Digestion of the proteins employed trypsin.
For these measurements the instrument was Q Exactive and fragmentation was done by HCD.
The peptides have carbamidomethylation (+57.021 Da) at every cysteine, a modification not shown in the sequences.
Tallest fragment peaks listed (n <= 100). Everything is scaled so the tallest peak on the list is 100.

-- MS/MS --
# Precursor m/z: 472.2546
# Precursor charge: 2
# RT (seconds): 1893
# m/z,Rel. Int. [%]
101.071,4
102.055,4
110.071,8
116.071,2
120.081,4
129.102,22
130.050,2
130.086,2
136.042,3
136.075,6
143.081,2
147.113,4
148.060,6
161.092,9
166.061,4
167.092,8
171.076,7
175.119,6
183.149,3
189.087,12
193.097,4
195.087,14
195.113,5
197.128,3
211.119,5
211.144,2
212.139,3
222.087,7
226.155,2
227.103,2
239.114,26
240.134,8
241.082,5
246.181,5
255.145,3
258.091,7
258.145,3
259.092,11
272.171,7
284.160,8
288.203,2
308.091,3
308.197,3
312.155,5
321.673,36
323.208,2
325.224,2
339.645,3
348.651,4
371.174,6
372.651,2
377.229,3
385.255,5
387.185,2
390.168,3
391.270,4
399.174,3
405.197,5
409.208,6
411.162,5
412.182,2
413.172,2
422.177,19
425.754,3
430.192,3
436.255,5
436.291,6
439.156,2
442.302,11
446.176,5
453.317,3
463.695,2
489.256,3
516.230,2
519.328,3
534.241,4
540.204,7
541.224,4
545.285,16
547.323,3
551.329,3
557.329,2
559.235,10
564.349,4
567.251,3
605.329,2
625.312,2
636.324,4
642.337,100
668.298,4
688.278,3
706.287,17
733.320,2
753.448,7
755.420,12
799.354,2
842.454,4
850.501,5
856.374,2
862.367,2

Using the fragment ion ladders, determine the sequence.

With a charge of 2+, the precursor at m/z 472.2546 amounts to 942.495 Da as a neutral molecule.

Series: y; read from: C-terminus; start: water plus a proton (19.018):
y1 175.119: +156.101 = R
y2 272.171: +97.052 = P
y3 385.255: +113.084 = L/I
y4 545.285: +160.030 = C(+57.02)
y5 642.337: +97.052 = P
y6 755.420: +113.083 = L/I
y7 842.454: +87.034 = S
Interval from the last y ion to the full peptide (MH+): 101.05 = T

With a calculated mass of 942.496 Da, TSLPCIPR is the matched peptide. Note that the steps do not separate L from I.

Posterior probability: 0.99
Marked peaks:
a2: 161.09
b2-H2O: 171.08
y1: 175.12
b2: 189.09
y2-NH3: 255.15
y2: 272.17
b3-H2O: 284.16
y5++: 321.67
LPC internal: 371.17
y3: 385.26
y4: 545.29
y5-NH3: 625.31
y5: 642.34
y6: 755.42
y7: 842.45
Apparently also in the isolation window: KPPLQPPVDPVVK (3+), giving y1 147.11, b2 226.16, y2 246.18, b3 323.21, b4 436.29, y4 442.30, y5 557.33, b5 564.35, y7 753.45, y8 850.50